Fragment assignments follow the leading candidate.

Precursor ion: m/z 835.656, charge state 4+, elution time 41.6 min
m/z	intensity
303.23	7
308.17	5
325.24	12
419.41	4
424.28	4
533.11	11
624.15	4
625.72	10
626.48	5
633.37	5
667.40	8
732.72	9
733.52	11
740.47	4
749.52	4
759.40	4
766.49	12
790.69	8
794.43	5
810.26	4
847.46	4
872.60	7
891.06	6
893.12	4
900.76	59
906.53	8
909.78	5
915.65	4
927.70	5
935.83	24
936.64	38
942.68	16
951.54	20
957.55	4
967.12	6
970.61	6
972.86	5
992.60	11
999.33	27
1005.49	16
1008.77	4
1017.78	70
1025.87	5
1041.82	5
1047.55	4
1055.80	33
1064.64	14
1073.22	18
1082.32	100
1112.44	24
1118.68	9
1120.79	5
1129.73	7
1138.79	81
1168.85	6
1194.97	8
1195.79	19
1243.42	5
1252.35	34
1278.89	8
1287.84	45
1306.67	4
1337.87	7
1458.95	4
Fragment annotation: 1082.32 y18++ | 1138.79 y19++ | 1017.78 y17++ | 900.76 y15++ | 1287.84 y22++ | 1252.35 y21++ | 1055.80 b29+++ | 935.83 y16++ | 951.54 b10 | 1073.22 y18-H2O++ | 1064.64 b11 | 325.24 b3 | 766.49 b8 | 533.11 b11++ | 625.72 y10++ | 667.40 b7 | 1194.97 y20++ | 303.23 y3 | 308.17 b3-NH3 | 794.43 y7 | 424.28 b4 | 1458.95 y26++ | 957.55 y8 | 1306.67 b13 | 1047.55 b11-NH3 | 915.65 y24+++ | 749.52 b8-NH3
Matches: {"NPIVGDAVANLLEYAGYDVDRHYYVNDAGR": "almost certain"}
Formula: C148H219N41O48; Intensity explained: 65%

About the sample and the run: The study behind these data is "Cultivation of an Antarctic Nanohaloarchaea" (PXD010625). Conditions of this sample: run type: fraction series; organism: Candidatus Nanohaloarchaeum antarcticus with Halorubrum lacusprofundi (enrichment co-culture); material: cells (whole cell protein extract); extract: SDS-PAGE gel slice, in-gel trypsin digest; fraction: gel slice 52-95 kDa. enzyme=trypsin. The experiment used Orbitrap Fusion Lumos as its mass spectrometer. Fragment m/z values are accurate only to about 0.5.